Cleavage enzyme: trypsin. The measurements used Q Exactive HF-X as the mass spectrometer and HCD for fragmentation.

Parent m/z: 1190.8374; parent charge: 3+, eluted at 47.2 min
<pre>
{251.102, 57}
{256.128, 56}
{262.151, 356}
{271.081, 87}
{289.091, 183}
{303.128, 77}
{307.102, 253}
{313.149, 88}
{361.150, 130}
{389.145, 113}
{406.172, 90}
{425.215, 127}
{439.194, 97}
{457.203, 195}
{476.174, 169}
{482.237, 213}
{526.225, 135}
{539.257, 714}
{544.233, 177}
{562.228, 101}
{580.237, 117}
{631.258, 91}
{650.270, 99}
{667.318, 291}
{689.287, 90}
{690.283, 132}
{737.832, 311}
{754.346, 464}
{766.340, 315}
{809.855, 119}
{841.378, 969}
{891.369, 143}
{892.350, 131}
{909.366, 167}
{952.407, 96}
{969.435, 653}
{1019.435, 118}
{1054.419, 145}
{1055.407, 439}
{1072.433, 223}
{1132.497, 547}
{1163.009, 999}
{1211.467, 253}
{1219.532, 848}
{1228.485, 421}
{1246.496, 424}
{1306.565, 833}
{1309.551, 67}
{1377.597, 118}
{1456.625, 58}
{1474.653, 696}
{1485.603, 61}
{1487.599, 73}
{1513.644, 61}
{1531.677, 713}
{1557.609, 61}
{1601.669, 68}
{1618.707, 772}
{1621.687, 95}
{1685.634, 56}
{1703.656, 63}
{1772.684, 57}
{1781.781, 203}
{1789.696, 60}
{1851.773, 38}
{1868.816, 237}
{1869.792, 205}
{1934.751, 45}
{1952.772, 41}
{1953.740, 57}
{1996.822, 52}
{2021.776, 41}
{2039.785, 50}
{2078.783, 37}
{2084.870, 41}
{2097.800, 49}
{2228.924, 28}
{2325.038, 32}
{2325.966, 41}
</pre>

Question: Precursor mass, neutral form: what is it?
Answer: A neutral mass of 3569.490 Da follows from (m/z − 1.00728) × 3.

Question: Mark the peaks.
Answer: 251.102 = int. YS | 256.128 = int. PAS | 262.151 = y(2) | 303.128 = int. SSQ | 313.149 = int. SGPA | 389.145 = b(4)-NH3 | 406.172 = b(4) | 425.215 = y(3) | 457.203 = int. PGSSQ | 476.174 = b(5)-NH3 | 482.237 = y(4) | 539.257 = y(5) | 544.233 = int. PGSSQS | 562.228 = b(6)-H2O | 580.237 = b(6) | 667.318 = y(6) | 690.283 = b(7)-H2O | 737.832 = y(14)^2 | 754.346 = y(7) | 766.340 = y(15)^2 | 809.855 = y(16)^2 | 841.378 = y(8) | 891.369 = b(9)-H2O | 892.350 = b(9)-NH3 | 909.366 = b(9) | 952.407 = y(9)-NH3 | 969.435 = y(9) | 1054.419 = b(10)-H2O | 1055.407 = b(10)-NH3 | 1072.433 = b(10) | 1132.497 = y(10) | 1163.009 = y(23)^2 | 1219.532 = y(11) | 1228.485 = b(12)-H2O | 1246.496 = b(12) | 1306.565 = y(12) | 1377.597 = y(13) | 1456.625 = y(14)-H2O | 1474.653 = y(14) | 1487.599 = b(15) | 1513.644 = y(15)-H2O | 1531.677 = y(15) | 1557.609 = b(16)-NH3 | 1601.669 = y(16)-NH3 | 1618.707 = y(16) | 1772.684 = b(18)-NH3 | 1781.781 = y(17) | 1851.773 = y(18)-NH3 | 1868.816 = y(18) | 1934.751 = b(19)-H2O | 1952.772 = b(19)

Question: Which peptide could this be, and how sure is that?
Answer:
1. QGGYSSQSNYSSPGSSQSYSGPASSYQSSQGGYSR, 99%

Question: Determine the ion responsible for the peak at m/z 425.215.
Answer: Identity of m/z 425.215: y(3) - the last 3 residues (YSR), charge 1+.